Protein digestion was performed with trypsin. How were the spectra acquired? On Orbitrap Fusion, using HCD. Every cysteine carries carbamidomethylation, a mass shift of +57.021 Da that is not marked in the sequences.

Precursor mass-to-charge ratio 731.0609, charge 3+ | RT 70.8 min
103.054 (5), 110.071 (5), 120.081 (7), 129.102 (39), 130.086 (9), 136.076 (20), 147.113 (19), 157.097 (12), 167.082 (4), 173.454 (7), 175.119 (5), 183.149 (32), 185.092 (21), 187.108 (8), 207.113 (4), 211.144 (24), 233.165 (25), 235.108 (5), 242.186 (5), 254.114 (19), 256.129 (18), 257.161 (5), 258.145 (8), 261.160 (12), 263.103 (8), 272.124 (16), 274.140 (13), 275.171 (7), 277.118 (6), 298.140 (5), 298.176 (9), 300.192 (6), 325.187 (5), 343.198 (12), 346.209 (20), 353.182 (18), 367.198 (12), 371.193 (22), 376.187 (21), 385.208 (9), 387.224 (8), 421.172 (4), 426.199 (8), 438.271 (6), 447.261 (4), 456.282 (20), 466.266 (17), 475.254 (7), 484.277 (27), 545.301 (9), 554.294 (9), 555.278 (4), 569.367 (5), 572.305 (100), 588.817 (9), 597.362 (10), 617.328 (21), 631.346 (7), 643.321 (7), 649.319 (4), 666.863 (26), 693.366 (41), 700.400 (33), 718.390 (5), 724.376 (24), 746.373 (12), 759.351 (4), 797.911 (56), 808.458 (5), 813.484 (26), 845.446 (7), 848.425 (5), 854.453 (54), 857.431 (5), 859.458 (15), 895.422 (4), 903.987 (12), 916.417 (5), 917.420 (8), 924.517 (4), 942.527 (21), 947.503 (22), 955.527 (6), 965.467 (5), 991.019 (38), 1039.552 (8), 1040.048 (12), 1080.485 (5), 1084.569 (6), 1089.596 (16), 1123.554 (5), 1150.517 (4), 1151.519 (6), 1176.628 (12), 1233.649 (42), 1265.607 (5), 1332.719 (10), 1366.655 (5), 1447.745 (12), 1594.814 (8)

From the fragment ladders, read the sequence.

Neutral precursor mass: 2190.161 Da, from m/z 731.0609 at charge 3+.

y series, C-terminal residue first, counted from water plus a proton (19.018):
y1 147.113: +128.095 = K
y2 275.171: +128.058 = Q
y3 346.209: +71.038 = A
y4 475.254: +129.045 = E
y5 572.305: +97.051 = P
y6 700.400: +128.095 = K
y7 813.484: +113.084 = L/I
y8 942.527: +129.043 = E
y9 1089.596: +147.069 = F
y10 1176.628: +87.032 = S
y11 1233.649: +57.021 = G
y12 1332.719: +99.070 = V
y13 1447.745: +115.026 = D
y14 1594.814: +147.069 = F
Last y ion to whole peptide (MH+): 596.35 = an unresolved gap

b series, read from the N-terminus, starting from a proton (1.007):
b2 211.144: +210.137 = a gap that may be L/I + P (this step gives no order)
b3 298.176: +87.032 = S
b4 385.208: +87.032 = S
b5 484.277: +99.069 = V
b6 597.362: +113.085 = L/I
b8 859.458: +262.096 = a gap that may be D + F, or M + M (this step gives no order)

Partial sequence: {210.137}SSVLFDVGSFELKPEAQK. Each L may be isoleucine.

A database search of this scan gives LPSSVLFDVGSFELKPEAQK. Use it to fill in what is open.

- LP: calculated 210.137, observed 210.137
The whole peptide comes to 2190.157 Da, against 2190.161 measured.

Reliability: very high, 99%
Fragment assignments:
120.08	imm. F
129.10	y1-H2O
130.09	y1-NH3
147.11	y1
157.10	int. VG
167.08	int. PS-H2O
183.15	a2
185.09	int. PS
187.11	int. SV
207.11	int. SF-CO
211.14	b2
233.17	int. LF-CO
235.11	int. SF
242.19	int. LK
254.11	int. PSS-H2O
256.13	int. SSV-H2O
257.16	y2-H2O
258.15	y2-NH3
261.16	int. LF
263.10	int. FD
272.12	int. PSS
274.14	int. SSV
275.17	y2
277.12	int. FE
298.14	int. PEA
298.18	b3
300.19	int. SVL
346.21	y3
367.20	b4-H2O
371.19	int. PSSV
376.19	int. LFD
385.21	b4
387.22	int. SSVL
421.17	int. GSFE
426.20	int. PEAQ
447.26	int. SVLF
456.28	a5
466.27	b5-H2O
475.25	y4
484.28	b5
545.30	y9++
554.29	y5-H2O
555.28	y5-NH3
569.37	a6
572.31	y5
588.82	y10++
597.36	b6
617.33	y11++
631.35	int. PSSVLF
666.86	y12++
693.37	y19+++
700.40	y6
724.38	y13++
797.91	y14++
813.48	y7
845.45	y15-H2O++
854.45	y15++
859.46	b8
903.99	y16++
924.52	y8-H2O
942.53	y8
947.50	y17++
991.02	y18++
1039.55	y19++
1040.05	y19++ iso1
1084.57	b11-H2O
1089.60	y9
1176.63	y10
1233.65	y11
1332.72	y12
1447.75	y13
1594.81	y14